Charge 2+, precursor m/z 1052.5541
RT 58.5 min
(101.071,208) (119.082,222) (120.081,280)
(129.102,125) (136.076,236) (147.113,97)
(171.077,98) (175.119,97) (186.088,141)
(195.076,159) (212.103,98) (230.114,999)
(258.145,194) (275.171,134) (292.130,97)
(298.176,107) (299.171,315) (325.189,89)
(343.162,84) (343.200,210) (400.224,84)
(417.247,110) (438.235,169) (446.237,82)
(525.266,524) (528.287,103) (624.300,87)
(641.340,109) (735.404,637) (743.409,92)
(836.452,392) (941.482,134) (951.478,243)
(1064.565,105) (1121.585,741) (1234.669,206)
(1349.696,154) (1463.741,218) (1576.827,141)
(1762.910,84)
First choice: TQLGQLNDIGLDTPISYQK 99%
PTMs: none
Theoretical neutral mass: 2103.0848 Da
Precursor error: +4.2 ppm
Explained intensity: 80%
Backbone bonds with an ion: 16 of 18
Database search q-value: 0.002
Protein: GH20802p (Dmel\CG2233, Q9W3L4)
Species: Drosophila melanogaster
Fragment assignments:
101.071  immonium Q
129.102  y1-H2O
136.076  immonium Y
147.113  y1
186.088  GQ internal
212.103  b2-H2O
230.114  b2
258.145  y2-NH3
275.171  y2
292.130  YQ internal
298.176  PIS internal
299.171  QLG internal
325.189  b3-H2O
343.162  LND internal
343.200  b3
400.224  b4
438.235  y3
525.266  y4
735.404  y6
836.452  y7
951.478  y8
1064.565  y9
1121.585  y10
1234.669  y11
1349.696  y12
1463.741  y13
1576.827  y14

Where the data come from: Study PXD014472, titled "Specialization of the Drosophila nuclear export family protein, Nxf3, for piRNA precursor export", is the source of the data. The sample was prepared from Drosophila melanogaster. Ovaries from about 100 w1118 flies lysed in RIPA buffer, Nxf3 immunoprecipitated with an antibody on protein A/G magnetic beads, trypsin-digested on beads, analysed on a Q Exactive HF and searched with SequestHT in Proteome Discoverer 2.2. Experimental condition: strain: w1118; material: ovary; genotype: wild type (control); time: 3-5 days old; treatment: Nxf3 immunoprecipitation; extract: anti-Nxf3 immunoprecipitate, on-bead trypsin digest. Protein digestion was performed with trypsin. Acquisition: HCD on Q Exactive HF.